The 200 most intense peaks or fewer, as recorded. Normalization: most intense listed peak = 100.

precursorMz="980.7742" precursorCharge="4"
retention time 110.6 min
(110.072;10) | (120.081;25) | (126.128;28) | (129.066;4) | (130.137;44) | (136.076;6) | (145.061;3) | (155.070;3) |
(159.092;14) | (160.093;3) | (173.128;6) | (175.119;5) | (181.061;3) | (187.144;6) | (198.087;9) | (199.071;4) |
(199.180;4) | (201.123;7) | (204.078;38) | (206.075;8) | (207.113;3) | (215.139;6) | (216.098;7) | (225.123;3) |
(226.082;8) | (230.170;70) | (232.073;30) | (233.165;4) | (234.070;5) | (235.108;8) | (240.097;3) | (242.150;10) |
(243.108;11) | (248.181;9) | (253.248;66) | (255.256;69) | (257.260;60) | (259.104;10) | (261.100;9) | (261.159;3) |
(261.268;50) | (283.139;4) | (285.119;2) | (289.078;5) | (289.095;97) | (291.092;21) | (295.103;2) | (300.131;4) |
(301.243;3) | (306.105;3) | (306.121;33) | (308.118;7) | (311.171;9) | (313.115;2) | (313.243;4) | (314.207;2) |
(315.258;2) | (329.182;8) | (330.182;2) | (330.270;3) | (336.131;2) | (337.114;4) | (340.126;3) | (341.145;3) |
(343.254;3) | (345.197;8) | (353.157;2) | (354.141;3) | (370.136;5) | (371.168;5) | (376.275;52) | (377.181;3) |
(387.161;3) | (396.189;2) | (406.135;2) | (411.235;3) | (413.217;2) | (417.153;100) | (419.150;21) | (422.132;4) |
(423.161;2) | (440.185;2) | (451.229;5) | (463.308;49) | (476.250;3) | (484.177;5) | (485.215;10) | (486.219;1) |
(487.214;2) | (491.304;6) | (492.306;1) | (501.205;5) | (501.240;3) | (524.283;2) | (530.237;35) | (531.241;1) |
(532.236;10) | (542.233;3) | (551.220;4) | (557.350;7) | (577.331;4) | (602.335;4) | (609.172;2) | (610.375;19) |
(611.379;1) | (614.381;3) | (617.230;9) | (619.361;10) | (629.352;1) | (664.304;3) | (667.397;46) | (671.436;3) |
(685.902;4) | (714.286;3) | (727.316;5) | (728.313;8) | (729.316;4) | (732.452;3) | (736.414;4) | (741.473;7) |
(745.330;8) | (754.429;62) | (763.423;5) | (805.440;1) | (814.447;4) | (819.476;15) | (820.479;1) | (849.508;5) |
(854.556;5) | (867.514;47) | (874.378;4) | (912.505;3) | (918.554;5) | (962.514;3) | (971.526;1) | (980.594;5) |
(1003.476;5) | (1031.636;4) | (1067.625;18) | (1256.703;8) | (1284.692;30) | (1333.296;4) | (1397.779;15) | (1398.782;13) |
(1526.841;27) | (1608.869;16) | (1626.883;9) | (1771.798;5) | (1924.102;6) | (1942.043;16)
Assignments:
ion	m/z
tag reporter	126.128
tag reporter	130.137
Imm-W	159.092
intact tag	230.170
b_1	345.197
y_1	376.275
y_2	491.304
y_2 13C	492.306
b_9^2	577.331
y_3-NH3	602.335
b_3	614.381
y_3	619.361
y_4	732.452
b_12^2	763.423
b_13-NH3^2	805.440
y_5	819.476
y_5 13C	820.479
y_6	918.554
b_16-NH3^2	962.514
y_7	1031.636
a_10	1256.703
b_10	1284.692
b_11	1397.779
b_11 13C	1398.782
b_13-H2O	1608.869
b_13	1626.883
Best match: [TMT6plex]-DLRPGQLGSMIQTLSNWLSTSENMLVSIQDK[TMT6plex]
ID confidence: fairly confident, 90%
Modified residues: a TMT 6/10/11-plex tag on the N-terminus and a TMT 6/10/11-plex tag on K31 | Chemical formula: C164[13C]8H285N43[15N]2O54S2 | Error: +2.2 ppm | Bonds covered: 14 of 30 | Protein's organism: Pisum sativum | Order taken from the database: L2-R3, P4-S9, L14-M24

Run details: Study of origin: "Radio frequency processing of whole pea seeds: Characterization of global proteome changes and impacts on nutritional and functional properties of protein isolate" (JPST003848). The sample was taken from Lathyrus oleraceus subsp. oleraceus. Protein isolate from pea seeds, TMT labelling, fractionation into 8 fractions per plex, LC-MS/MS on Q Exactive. Recorded for this sample: material: seed protein isolate. Protease used: trypsin. Measurements were performed with Q Exactive as the instrument.